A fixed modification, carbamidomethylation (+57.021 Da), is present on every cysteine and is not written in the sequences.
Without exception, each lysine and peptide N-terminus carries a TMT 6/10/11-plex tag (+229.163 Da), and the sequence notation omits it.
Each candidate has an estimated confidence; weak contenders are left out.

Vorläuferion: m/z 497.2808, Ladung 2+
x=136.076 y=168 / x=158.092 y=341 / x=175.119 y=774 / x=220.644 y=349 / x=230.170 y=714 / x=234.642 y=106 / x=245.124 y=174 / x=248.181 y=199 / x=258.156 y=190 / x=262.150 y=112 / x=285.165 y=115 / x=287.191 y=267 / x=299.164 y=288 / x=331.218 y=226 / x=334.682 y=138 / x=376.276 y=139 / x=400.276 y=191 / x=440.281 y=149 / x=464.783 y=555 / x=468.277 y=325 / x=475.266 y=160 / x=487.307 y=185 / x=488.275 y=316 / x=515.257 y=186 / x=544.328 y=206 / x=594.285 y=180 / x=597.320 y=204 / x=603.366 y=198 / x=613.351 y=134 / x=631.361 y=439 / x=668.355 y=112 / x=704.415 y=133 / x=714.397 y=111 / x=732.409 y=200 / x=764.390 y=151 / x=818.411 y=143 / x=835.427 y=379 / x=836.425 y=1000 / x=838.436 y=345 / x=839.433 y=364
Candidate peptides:
  GLSGSTSR - 0.99
Molecular formula: C37[13C]4H73N12[15N]O15 | Error: +1.7 ppm | Bonds covered: 7 of 7 | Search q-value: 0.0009 | From protein: Pleckstrin homology domain-containing family A member 7 (PLEKHA7, Q6IQ23) | Precursor neutral mass: 992.547 Da | Residues the ladder does not order: none
Annotated peaks: y1-NH3 158.092; y1 175.119; intact tag 230.170; y2-NH3 245.124; y2 262.150; b1 287.191; b2 400.276; b3 487.307; prec-H2O++ 488.275; b4 544.328; y6 594.285; a5 603.366; b5-H2O 613.351; b5 631.361; a6 704.415; b6-H2O 714.397; b6 732.409

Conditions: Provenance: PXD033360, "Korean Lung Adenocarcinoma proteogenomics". Sample: Homo sapiens. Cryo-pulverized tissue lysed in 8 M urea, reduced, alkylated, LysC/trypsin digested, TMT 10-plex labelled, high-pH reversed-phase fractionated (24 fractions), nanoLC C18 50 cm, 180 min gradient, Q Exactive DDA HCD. The sample: material: lung tissue; clinical group: never-smoker lung adenocarcinoma without EGFR or ALK alteration; extract: tryptic peptides, high-pH reversed-phase fraction, global proteome; fraction: 14. Proteins were proteolysed with trypsin. Fragment spectra were generated by HCD and measured on Q Exactive.